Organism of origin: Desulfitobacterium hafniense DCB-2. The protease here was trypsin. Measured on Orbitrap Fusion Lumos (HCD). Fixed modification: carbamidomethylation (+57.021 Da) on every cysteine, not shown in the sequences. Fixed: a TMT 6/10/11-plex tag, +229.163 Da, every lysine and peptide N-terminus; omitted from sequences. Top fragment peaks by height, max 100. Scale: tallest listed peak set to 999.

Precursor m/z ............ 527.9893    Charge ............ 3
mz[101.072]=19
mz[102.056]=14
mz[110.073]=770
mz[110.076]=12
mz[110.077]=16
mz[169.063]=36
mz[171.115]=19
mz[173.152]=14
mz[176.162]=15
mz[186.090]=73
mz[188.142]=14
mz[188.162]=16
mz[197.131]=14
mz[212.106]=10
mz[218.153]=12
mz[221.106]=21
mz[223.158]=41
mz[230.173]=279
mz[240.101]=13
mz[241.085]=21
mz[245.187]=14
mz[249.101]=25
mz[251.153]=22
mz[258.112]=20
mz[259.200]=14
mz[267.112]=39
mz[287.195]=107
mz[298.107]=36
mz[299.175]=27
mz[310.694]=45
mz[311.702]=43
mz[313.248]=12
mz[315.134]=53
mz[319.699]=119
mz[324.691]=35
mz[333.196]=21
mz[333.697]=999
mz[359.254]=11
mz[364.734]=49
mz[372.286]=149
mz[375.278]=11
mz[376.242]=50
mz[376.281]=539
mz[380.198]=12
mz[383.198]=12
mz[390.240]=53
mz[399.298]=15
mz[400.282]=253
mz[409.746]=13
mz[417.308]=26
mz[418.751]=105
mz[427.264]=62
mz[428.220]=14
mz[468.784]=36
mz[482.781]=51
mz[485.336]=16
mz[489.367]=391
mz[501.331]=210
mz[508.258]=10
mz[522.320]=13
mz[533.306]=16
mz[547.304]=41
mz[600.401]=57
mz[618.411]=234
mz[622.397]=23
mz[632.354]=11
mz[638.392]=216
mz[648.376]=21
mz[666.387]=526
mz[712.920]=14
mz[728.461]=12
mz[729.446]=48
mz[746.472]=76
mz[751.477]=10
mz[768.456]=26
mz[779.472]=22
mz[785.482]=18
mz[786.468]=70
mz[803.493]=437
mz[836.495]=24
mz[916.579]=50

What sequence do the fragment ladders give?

For precursor m/z 527.9893 and charge 3+: neutral mass 1580.946 Da.

The y-ion series, read from the C-terminus, with a start of 19.018 (water plus a proton):
y1 376.281: +357.263 = K(+229.16)
y2 489.367: +113.086 = L/I
y3 618.411: +129.044 = E
y4 746.472: +128.061 = Q
y5 803.493: +57.021 = G
y6 916.579: +113.086 = L/I
From the last y ion to the whole peptide (MH+): 665.37 = a stretch that the mass alone does not identify

b ions in order from the N-terminus, measured from a proton (1.007):
b1 287.195: +286.188 = G with the terminal +229.16
b2 400.282: +113.087 = L/I
b4 666.387: +266.105 = a gap that could be E + H
b5 779.472: +113.085 = L/I
b6 836.495: +57.023 = G

These singly charged ions give only part of the sequence: GL[266.105 Da]LGQELK. L is written for L/I.

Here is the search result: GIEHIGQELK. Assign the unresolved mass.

- EH: calculated 266.102, observed 266.105
Peptide mass: 1580.929 Da (calculated).

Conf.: near certain
Marked peaks:
immonium Q 101.072
immonium E 102.056
immonium H 110.073
int IG 171.115
int GQ 186.090
int HI-CO 223.158
intact tag 230.173
int QE-H2O 240.101
y2++ 245.187
int EH-H2O 249.101
int HI 251.153
int QE 258.112
a1+ 259.200
int EH 267.112
b1+ 287.195
int IGQ 299.175
int GQE 315.134
b4-H2O++ 324.691
b4++ 333.697
y1-NH3+ 359.254
y4-H2O++ 364.734
a2+ 372.286
y1+ 376.281
int IEH 380.198
b5++ 390.240
b2+ 400.282
b6-H2O++ 409.746
b6++ 418.751
int IGQE 428.220
b7++ 482.781
y2+ 489.367
a3+ 501.331
prec-NH3+++ 522.320
b8++ 547.304
y3-H2O+ 600.401
y3+ 618.411
a4+ 638.392
b4+ 666.387
y4-H2O+ 728.461
y4-NH3+ 729.446
y4+ 746.472
a5+ 751.477
b5+ 779.472
y5-H2O+ 785.482
y5-NH3+ 786.468
y5+ 803.493
b6+ 836.495
y6+ 916.579